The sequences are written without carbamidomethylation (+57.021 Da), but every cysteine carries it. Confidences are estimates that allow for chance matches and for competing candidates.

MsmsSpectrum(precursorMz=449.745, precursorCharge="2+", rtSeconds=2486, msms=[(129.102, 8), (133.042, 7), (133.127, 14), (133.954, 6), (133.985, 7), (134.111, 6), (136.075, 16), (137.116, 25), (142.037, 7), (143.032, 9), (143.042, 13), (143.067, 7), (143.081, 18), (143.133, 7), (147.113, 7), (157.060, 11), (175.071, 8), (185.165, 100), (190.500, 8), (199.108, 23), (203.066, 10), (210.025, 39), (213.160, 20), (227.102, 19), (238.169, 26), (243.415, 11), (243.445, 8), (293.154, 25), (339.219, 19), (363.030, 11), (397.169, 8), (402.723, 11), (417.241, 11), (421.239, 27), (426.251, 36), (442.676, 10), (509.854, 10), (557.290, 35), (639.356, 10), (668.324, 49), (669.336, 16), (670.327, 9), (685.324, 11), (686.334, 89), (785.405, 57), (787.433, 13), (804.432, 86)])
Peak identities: y1-H2O (133.13) | y1-NH3 (134.11) | a2 (185.17) | b2 (213.16) | y2 (238.17) | y3 (339.22) | y4 (426.25) | y5 (557.29) | y6-H2O (668.32) | y6 (686.33) | y7 (785.41)
Interpretation: IVEMSTSK[+4.0251]
Chance of being right: 0.99
Modified residues: a SILAC label on K8
Calculated mass: 897.4779 Da
Intensity explained: 46%
Bonds covered: 6 of 7
Measured neutral mass: 897.475 Da

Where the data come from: Sample from Homo sapiens. Digested with trypsin. The mass spectrometer used was Orbitrap Fusion, with HCD as the fragmentation method.